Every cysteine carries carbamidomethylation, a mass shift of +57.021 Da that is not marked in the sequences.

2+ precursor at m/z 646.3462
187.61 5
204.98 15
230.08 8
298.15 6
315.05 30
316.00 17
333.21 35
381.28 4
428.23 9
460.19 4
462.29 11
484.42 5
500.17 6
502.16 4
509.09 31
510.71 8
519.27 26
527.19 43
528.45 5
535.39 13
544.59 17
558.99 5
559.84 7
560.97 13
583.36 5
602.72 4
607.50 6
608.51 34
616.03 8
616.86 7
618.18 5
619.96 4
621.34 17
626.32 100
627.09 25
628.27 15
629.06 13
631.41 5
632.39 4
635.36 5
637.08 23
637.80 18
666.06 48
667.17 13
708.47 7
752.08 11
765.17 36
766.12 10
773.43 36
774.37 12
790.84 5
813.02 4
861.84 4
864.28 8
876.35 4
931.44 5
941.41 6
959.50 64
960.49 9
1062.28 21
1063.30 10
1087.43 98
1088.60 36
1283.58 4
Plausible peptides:
#1 KTPTVVFWQW (very high)
Formula: C65H90N14O14
Calculated monoisotopic mass: 1290.6761 Da
Mass error: +1.4 ppm
Bonds covered: 7 of 9
Cleavage: one end was not made by the enzyme
Identified fragments: y1+ 204.98, b2+ 230.08, y2-H2O+ 315.05, y2+ 333.21, b4+ 428.23, y3-NH3+ 502.16, b5-H2O+ 509.09, y3+ 519.27, b5+ 527.19, b6+ 626.32, prec-H2O++ 637.08, y4+ 666.06, y4+ iso1 667.17, y5+ 765.17, y5+ iso1 766.12, b7+ 773.43, b7+ iso1 774.37, y6+ 864.28, a8+ 931.44, b8-H2O+ 941.41, b8+ 959.50, b8+ iso1 960.49, y8+ 1062.28, y8+ iso1 1063.30, b9+ 1087.43, b9+ iso1 1088.60

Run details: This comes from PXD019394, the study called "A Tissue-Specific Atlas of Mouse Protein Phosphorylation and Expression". The biological material was derived from Mus musculus. Recorded for this sample: run type: fraction series; material: testis; extract: phosphopeptides, SCX-IMAC enrichment; fraction: 9. Digestion: trypsin. Instrument: LTQ Orbitrap, CID. MS2 resolution: low (0.5 m/z tolerance).